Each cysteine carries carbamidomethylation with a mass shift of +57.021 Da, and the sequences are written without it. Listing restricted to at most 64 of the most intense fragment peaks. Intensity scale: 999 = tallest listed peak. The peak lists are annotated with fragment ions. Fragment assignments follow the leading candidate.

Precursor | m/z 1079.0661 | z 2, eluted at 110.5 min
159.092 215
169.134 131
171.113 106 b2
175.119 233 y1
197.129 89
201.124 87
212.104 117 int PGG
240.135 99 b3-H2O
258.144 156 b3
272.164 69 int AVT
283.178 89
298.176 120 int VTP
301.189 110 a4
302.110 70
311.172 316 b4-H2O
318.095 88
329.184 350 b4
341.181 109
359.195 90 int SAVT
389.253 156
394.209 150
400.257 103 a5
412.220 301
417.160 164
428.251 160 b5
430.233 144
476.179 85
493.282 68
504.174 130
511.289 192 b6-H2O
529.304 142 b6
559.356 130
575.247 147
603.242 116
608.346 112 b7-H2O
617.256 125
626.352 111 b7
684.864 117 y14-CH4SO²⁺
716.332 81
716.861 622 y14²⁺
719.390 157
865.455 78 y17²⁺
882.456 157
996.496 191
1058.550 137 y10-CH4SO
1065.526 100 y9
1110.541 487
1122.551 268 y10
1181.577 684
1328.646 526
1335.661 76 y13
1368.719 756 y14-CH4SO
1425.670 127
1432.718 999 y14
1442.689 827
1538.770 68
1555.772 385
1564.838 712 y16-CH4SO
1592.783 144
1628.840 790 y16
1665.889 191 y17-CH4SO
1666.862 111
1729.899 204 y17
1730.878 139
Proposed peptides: {"VASAVTPVPGGVGPMTVAM(+15.99)LMR": "40%", "VASAVTPVPGGVGPM(+15.99)TVAMLMR": "35%", "VASAVTPVPGGVGPMTVAMLM(+15.99)R": "25%"}
Measured neutral mass: 2156.118 Da

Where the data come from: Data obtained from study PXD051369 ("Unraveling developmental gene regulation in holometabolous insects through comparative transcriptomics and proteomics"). The sample was obtained from Bombyx mori. Experimental condition: material: whole animal; time: pupa, day 3 post-pupation; stage: pupa. For digestion, trypsin was used. Recorded with HCD fragmentation (instrument: Orbitrap Exploris 480).